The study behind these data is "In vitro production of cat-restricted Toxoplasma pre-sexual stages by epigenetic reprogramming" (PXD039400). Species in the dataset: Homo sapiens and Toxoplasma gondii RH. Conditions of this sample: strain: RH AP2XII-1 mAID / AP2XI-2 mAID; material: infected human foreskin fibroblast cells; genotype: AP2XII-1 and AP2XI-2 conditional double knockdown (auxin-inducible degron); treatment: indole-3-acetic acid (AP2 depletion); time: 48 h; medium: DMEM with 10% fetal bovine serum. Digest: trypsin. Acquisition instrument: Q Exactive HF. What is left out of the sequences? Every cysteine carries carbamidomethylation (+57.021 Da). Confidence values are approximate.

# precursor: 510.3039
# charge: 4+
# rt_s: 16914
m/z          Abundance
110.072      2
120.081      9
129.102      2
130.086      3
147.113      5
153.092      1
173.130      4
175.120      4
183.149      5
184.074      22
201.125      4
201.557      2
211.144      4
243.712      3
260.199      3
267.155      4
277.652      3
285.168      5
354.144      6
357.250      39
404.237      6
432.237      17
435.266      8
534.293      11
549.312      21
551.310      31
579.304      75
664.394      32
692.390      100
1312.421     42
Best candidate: QRFFLLTVTHDLPIPLK (confidence 0.90)
Modified residues: none; Formula: C98H156N24O23; Calculated monoisotopic mass: 2037.1775 Da; Intensity explained: 74%; Precursor neutral mass: 2037.186 Da; Residues the ladder does not order: Q1-R2, L6-I14
What each peak is:
Imm-H 110.072
Imm-F 120.081
y1-H2O 129.102
y1-NH3 130.086
y1 147.113
internal TV-CO 173.130
internal LP-CO 183.149
internal TV 201.125
internal LP 211.144
y2 260.199
b2-H2O 267.155
b2 285.168
internal THD 354.144
y3 357.250
b3 432.237
a4 551.310
b4 579.304
a5 664.394
b5 692.390